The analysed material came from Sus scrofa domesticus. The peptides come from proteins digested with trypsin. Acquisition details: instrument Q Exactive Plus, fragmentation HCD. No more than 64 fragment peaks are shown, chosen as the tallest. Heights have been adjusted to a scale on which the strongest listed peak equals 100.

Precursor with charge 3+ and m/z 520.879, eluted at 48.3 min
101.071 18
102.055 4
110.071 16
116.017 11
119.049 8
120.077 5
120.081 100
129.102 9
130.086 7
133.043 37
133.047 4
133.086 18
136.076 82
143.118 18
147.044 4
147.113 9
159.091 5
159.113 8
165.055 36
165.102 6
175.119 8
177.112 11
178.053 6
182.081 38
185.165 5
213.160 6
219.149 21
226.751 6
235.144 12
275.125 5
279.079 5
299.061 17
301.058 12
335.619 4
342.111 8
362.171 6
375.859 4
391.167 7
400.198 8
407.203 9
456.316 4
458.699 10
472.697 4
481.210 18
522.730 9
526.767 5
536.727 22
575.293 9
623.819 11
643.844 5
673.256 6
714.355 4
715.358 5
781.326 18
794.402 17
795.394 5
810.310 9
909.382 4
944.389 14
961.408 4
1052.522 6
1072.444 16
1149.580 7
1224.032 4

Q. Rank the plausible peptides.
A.
- YVHHEDYQFC[Carbamidomethyl]Y (confidence 0.99)

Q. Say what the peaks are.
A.
imm Q	101.071
imm E	102.055
imm H	110.071
imm F	120.081
imm C(cam)	133.043
imm Y	136.076
y1	182.081
a2	235.144
HH internal	275.125
y2	342.111
b6^2	391.167
b3	400.198
b7^2	472.697
b8^2	536.727
b6	781.326
b7	944.389
b8	1072.444

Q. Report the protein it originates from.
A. Monoacylglycerol lipase ABHD6 (ABHD6, A0A8D0TUI7), residues 157 to 167; the same sequence is also encoded elsewhere (other genes: 1).